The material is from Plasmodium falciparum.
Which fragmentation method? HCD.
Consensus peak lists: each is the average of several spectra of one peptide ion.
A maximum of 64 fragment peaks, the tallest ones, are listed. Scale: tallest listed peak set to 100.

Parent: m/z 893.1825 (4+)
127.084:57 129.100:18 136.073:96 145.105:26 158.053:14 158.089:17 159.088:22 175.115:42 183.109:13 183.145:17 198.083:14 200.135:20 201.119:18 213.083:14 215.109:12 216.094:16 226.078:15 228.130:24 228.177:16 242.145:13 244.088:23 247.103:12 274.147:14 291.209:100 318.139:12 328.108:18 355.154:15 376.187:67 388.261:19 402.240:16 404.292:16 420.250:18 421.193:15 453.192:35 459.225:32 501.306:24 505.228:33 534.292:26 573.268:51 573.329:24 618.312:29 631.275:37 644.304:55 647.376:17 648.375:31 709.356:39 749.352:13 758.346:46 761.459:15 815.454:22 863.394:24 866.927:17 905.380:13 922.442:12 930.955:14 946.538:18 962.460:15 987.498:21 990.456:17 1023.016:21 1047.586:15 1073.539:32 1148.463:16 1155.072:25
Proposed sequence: [iTRAQ4plex]-EGQNANM[Oxidation]ENLYTALQSIDRGEIVNMLEGSGR
P(correct): 99%
PTMs: an iTRAQ 4-plex tag on the N-terminus and oxidation on M7
Formula: C144[13C]3H241N44[15N]O54S2
Theoretical neutral mass: 3568.7008 Da
Matched intensity: 57%
Backbone bonds with an ion: 20 of 30
Stretches of unproven order: G2-Q3, E8-N9, L10-Y11, S16-D18, R19-I22, G28-G30
Annotated peaks: 175.115: y1+ | 376.187: y4+ | 505.228: y5+ | 618.312: y6+ | 749.352: y7+ | 863.394: y8+ | 962.460: y9+ | 709.356: y13++ | 866.927: y16++ | 930.955: y17++ | 987.498: y18++ | 1023.016: y19++ | 1073.539: y20++ | 274.147: b1+ | 459.225: b3+ | 573.268: b4+ | 644.304: b5+ | 758.346: b6+ | 905.380: b7+ | 1148.463: b9+ | 158.089: y1-NH3+ | 215.109: y2-NH3+ | 922.442: y17-NH3++ | 183.109: SI-H2O internal | 198.083: QS-H2O internal | 200.135: NL-CO internal | 201.119: SI internal | 216.094: QS internal | 226.078: EN-H2O internal | 228.130: NL internal | 242.145: LQ internal | 244.088: EN internal | 136.073: imm(Y) | 145.105: intact tag